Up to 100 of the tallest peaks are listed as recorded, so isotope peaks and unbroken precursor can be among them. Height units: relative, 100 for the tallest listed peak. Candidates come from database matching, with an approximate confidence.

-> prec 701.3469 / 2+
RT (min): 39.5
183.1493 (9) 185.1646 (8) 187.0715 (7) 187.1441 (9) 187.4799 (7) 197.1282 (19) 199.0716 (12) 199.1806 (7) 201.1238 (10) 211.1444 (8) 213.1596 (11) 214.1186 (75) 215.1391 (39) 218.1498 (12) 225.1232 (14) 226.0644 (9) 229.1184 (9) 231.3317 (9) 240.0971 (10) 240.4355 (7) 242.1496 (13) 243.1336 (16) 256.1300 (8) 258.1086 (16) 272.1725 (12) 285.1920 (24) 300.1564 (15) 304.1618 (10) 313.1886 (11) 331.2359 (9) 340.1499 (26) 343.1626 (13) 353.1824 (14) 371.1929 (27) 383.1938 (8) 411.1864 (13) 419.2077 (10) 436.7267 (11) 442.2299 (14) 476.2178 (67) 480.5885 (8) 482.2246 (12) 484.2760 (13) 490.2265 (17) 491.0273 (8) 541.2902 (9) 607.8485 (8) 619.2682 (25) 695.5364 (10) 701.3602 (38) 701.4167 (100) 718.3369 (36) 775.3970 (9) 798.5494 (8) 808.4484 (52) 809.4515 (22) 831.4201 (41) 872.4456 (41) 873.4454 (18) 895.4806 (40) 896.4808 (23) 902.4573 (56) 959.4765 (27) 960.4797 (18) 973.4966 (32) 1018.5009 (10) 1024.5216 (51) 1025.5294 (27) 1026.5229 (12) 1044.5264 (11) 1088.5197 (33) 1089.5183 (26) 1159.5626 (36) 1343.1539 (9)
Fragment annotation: y2 +ER 304.16 | y4 +GE 490.23 | y5 +E 619.27 | y6 +V 718.34 | y7 +L 831.42 | y8 +A 902.46 | y9 +A 973.50 | y10 +A 1044.53 | y11 +D 1159.56 | b2 +EL 243.13 | b2-H2O 225.12 | b3-H2O 340.15 | b4-H2O 411.19 | b5-H2O 482.22 | a2 215.14 | internal-AAA 214.12 | internal-DAA 258.11 | internal-LDA 300.16 | internal-LDAA 371.19
Proposed peptide: ELDAAALVEGEER (secure)
Modifications: none
Elemental formula: C58H96N16O24
Calculated mass: 1400.6783 Da
Cleavages seen: 9 of 12
Protein match: DNA repair protein RecN (recN, Q8KC12)
Residues whose order the peaks leave open: E1-L2, G10-E11, E12-R13

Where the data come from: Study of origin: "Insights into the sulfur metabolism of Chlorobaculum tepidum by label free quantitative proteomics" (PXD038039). The sample is from Chlorobaculum tepidum TLS. Experimental condition: material: extracellular sulfur globules; time: 40 hours post incubation. Digest: trypsin. The fragmentation method was HCD.